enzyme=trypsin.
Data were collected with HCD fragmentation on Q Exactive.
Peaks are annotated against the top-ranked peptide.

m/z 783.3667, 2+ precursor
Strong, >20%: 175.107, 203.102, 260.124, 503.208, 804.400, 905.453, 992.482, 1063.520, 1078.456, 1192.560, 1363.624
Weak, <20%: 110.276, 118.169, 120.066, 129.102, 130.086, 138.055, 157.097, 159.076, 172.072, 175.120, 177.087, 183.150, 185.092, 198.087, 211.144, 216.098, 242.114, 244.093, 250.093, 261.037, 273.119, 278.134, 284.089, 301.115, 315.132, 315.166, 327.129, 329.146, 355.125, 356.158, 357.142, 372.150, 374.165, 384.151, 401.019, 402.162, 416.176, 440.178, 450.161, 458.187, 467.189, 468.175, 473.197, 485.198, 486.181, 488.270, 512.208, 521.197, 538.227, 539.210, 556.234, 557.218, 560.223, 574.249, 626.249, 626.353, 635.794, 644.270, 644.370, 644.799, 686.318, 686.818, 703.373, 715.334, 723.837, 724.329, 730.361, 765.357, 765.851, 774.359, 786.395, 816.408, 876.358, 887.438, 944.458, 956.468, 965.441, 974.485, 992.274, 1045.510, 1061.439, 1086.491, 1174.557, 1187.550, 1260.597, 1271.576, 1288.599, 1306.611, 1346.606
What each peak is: 120.066 -> y1, 159.076 -> y2-18, 172.072 -> int(GN), 175.107 -> a2, 177.087 -> y2, 183.150 -> int(PI-28), 185.092 -> b2-18, 203.102 -> b2, 211.144 -> int(PI), 216.098 -> int(NE-28), 242.114 -> b3-18, 244.093 -> int(NE), 260.124 -> b3, 273.119 -> int(TGN), 278.134 -> y3, 301.115 -> int(GNE), 315.132 -> int(NEA), 356.158 -> b4-18, 357.142 -> b4-17, 372.150 -> int(GNEA), 374.165 -> b4, 402.162 -> int(TGNE), 485.198 -> b5-18, 486.181 -> b5-17, 488.270 -> y5, 503.208 -> b5, 556.234 -> b6-18, 557.218 -> b6-17, 574.249 -> b6, 626.353 -> y6-18, 635.794 -> b12-18^2, 644.370 -> y6, 644.799 -> b12^2, 686.318 -> b13-18^2, 686.818 -> b13-17^2, 723.837 -> b14^2, 724.329 -> y14-17^2, 774.359 -> p-18^2, 786.395 -> y7-18, 804.400 -> y7, 887.438 -> y8-18, 905.453 -> y8, 992.482 -> y9, 1045.510 -> y10-18, 1061.439 -> b10-17, 1063.520 -> y10, 1078.456 -> b10, 1174.557 -> y11-18, 1192.560 -> y11, 1260.597 -> a12, 1271.576 -> b12-17, 1288.599 -> b12, 1306.611 -> y12, 1346.606 -> y13-17, 1363.624 -> y13
Suggested sequence: TTGNEASTC[Carbamidomethyl]RPITGT, 99%
Modified residues: carbamidomethylation on C9 | Calculated monoisotopic mass: 1564.7151 Da | Mass error: +2.4 ppm | Bonds covered: 12 of 14 | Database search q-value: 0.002 | Precursor neutral mass: 1564.719 Da | Peptide ends: one end was not made by the enzyme | Residues the ladder does not order: P11-I12